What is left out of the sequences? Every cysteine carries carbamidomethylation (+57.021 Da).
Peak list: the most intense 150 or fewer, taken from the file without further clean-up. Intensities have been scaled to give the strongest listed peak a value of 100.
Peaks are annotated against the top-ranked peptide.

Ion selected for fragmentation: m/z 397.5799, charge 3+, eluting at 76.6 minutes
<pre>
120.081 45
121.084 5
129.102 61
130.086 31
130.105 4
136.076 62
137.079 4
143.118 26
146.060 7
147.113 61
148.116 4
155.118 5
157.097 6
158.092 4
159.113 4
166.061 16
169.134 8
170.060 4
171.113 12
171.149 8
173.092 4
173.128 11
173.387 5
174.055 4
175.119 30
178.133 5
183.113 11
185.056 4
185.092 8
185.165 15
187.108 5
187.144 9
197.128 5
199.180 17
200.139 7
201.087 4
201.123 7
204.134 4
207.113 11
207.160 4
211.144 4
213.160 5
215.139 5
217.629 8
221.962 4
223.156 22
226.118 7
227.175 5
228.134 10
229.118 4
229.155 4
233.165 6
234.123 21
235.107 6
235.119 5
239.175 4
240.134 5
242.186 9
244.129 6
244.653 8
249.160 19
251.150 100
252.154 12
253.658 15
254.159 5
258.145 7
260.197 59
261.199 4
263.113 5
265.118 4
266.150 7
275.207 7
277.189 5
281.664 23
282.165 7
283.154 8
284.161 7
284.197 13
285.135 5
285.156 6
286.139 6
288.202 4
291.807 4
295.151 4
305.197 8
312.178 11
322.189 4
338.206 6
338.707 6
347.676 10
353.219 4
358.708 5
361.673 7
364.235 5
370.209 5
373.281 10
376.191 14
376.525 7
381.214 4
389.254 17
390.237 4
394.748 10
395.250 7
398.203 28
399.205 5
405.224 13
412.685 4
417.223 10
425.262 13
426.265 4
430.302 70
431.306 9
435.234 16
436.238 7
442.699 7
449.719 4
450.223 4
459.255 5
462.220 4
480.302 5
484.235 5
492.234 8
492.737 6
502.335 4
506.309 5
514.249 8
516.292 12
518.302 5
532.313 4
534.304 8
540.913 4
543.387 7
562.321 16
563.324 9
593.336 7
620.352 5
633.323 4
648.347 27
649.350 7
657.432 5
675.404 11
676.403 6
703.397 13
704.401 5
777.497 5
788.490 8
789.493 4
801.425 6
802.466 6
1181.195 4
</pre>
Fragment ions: 129.102: y1-H2O | 130.086: y1-NH3 | 130.105: y1-H2O 13C | 147.113: y1 | 148.116: y1 13C | 187.144: y3++ | 223.156: a2 | 242.186: y2-H2O | 251.150: b2 | 252.154: b2 13C | 260.197: y2 | 261.199: y2 13C | 266.150: PSV-H2O internal | 284.161: PSV internal | 284.197: LGI internal | 285.156: NLG internal | 373.281: y3 | 398.203: PSVN internal | 399.205: PSVN internal 13C | 417.223: b4-H2O | 430.302: y4 | 431.306: y4 13C | 435.234: b4 | 436.238: b4 13C | 506.309: a5 | 516.292: b5-H2O | 534.304: b5 | 543.387: y5 | 620.352: a6 | 648.347: b6 | 649.350: b6 13C | 657.432: y6 | 801.425: b8-NH3
Candidate sequences: {"LHPSVNLGIIK": "medium, 70%", "LHPSVNIGIIK": "very low, 25%"}
I/L variants: identical fragment masses.

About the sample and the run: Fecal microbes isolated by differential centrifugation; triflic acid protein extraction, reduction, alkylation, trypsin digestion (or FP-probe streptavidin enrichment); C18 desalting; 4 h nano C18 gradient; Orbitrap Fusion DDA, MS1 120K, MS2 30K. Sample details: organism: human gut microbiota; material: fecal microbes (stool). Protease: trypsin. Measured on Orbitrap Fusion (HCD).